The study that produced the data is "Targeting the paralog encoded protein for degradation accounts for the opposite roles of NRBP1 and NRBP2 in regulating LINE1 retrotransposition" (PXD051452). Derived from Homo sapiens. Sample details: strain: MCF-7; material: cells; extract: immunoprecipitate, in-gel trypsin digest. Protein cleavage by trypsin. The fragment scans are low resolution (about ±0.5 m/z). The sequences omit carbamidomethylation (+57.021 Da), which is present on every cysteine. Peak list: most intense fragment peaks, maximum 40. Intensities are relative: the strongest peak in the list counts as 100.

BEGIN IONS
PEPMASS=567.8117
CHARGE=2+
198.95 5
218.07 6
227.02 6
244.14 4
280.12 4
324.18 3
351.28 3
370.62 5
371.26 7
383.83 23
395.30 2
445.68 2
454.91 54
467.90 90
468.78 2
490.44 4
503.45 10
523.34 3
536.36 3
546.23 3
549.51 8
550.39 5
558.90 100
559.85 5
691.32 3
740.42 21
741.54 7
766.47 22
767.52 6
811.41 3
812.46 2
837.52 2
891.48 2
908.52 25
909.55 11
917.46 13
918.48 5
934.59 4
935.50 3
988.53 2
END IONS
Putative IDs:
1. [+26.0157]-EAPAPPKAEAK - 80%
Marked peaks:
y(2): 218.07
b(2): 227.02
b(3): 324.18
b(4): 395.30
y(9)^2: 454.91
y(10)^2: 490.44
y(5): 546.23
p-H2O^2: 558.90
y(7): 740.42
y(7) M+1: 741.54
y(8): 811.41
y(9)-NH3: 891.48
y(9): 908.52
y(9) M+1: 909.55
b(9): 917.46
b(9) M+1: 918.48
b(10): 988.53